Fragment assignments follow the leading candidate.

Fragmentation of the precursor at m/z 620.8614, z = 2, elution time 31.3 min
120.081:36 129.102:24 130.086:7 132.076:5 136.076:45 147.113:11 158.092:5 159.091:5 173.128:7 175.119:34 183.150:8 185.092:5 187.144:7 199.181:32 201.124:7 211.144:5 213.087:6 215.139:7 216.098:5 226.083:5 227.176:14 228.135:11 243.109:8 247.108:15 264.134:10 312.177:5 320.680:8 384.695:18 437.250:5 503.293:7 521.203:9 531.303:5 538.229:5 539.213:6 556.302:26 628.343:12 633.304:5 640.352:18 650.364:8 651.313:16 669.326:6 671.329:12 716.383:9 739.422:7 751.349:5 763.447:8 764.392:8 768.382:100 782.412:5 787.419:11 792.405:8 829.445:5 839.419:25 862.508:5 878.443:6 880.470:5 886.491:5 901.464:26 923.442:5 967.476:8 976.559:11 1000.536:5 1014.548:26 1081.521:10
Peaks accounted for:
mz,ion
175.119,y1 +R
531.303,y4 +VAW
716.383,y6 +NA
787.419,y7 +A
901.464,y8 +N
1014.548,y9 +I
227.176,b2 +LI
158.092,y1-NH3
862.508,b9-H2O
199.181,a2
159.091,Imm-W
Rank 1: LIINANAVAWR
Confidence: 99%
Modifications: none | Molecular formula: C57H93N17O14 | Taxon: Homo sapiens | Measured neutral mass: 1239.708 Da | Stretches of unproven order: N6-A7, V8-W10
Likely interfering peptide: QYYTLLNQAPDMLHR, charge 3, m/z 621.65; its peaks: y2 312.177, y4 556.302, b5 669.326, y5 671.329, y6 768.382, b6 782.412, y7 839.419, y8 967.476, y9 1081.521

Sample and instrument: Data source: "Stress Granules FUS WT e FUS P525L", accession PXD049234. Species sampled: Homo sapiens. Recorded for this sample: material: stress granule immunoprecipitate; genotype: FUS P525L; treatment: anti-GFP pull-down (GFP-G3BP1); stress: sodium arsenite 0.5 mM. Protease for the digest: trypsin. Mass spectrometer Orbitrap Exploris 480, fragmentation HCD.